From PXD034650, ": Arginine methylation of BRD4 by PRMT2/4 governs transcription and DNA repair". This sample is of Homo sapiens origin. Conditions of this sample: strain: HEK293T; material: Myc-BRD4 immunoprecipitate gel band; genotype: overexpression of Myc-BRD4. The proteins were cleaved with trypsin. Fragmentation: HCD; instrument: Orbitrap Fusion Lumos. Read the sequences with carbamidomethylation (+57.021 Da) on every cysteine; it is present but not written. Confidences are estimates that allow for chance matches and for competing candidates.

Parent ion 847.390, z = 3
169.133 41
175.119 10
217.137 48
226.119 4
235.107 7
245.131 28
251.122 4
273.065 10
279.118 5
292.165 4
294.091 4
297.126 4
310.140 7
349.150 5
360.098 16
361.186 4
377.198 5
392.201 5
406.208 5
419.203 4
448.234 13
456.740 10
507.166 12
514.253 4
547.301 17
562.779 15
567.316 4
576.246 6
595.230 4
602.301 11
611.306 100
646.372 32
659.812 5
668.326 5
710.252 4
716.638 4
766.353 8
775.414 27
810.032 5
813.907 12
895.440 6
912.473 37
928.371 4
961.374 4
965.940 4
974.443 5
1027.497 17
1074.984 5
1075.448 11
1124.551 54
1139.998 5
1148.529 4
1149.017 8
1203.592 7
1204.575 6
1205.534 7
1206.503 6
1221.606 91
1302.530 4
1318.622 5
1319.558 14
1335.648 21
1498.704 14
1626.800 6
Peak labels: 175.119 y1 | 292.165 YK internal | 310.140 PPD internal | 377.198 y3 | 406.208 KYN internal | 448.234 y4 | 456.740 y8++ | 507.166 S[Dehydrated]NCY internal | 514.253 y9++ | 547.301 y5 | 562.779 y10++ | 602.301 y11-H2O++ | 611.306 y11++ | 646.372 y6 | 659.812 y12-NH3++ | 668.326 y12++ | 775.414 y7 | 813.907 y14++ | 895.440 y15++ | 912.473 y8 | 1027.497 y9 | 1124.551 y10 | 1203.592 y11-H2O | 1204.575 y11-NH3 | 1221.606 y11 | 1302.530 b10-NH3 | 1318.622 y12-NH3 | 1319.558 b10 | 1335.648 y12 | 1498.704 y13 | 1626.800 y14
Match: LM[Oxidation]FS[Dehydrated]NCYKYNPPDHEVVAMAR - 0.85
Chemical formula: C112H166N30O32S3 | Calculated monoisotopic mass: 2539.1447 Da | Matched intensity: 67% | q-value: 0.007 | Neutral mass: 2539.148 Da